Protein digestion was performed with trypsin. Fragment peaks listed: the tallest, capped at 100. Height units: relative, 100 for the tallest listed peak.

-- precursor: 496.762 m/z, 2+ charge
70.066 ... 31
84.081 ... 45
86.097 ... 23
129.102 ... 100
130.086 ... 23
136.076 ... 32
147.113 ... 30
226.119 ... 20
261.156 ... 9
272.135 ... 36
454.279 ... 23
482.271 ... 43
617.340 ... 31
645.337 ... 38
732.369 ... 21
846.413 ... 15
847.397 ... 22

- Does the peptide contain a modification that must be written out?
  No modifications to list.

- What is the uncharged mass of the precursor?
  (m/z − 1.00728) × 2 = 991.509 Da.

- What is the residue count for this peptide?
  It has 8 residues.

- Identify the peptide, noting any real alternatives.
  RDPIYSNK
Certainty: 0.99
Could also be: none in contention

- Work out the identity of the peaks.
    129.102 y1-H2O
  84.081 imm(K-NH3)
  482.271 b4
  645.337 b5
  272.135 b2
  136.076 imm(Y)
  617.340 a5
  70.066 imm(P)
  147.113 y1
  130.086 y1-NH3
  86.097 imm(L/I)
  454.279 a4
  732.369 b6
  846.413 b7
  261.156 y2

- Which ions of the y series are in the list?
  y1 and y2.

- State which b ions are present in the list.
  b2, b4, b5, b6 and b7.